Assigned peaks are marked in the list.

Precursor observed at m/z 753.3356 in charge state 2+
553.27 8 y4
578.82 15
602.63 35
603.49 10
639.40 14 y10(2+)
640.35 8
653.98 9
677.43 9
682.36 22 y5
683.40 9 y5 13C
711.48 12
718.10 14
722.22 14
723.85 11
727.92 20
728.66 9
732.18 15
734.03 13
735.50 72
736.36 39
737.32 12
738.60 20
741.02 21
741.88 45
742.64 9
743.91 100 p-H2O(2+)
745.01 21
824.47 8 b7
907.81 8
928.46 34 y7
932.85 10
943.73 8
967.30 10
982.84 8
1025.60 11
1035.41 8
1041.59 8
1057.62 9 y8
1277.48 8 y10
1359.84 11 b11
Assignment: IDYGEFVEM(+15.99)MQK - uncertain; IDYGEFVEMM(+15.99)QK - uncertain

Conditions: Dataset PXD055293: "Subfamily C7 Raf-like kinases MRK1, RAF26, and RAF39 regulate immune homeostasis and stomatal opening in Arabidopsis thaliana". Species of origin: Arabidopsis thaliana. Sample details: extract: anti-GFP immunoprecipitation. Proteins were cut into peptides with trypsin. Data acquired on Orbitrap Fusion. Fragment tolerance: 0.5 m/z.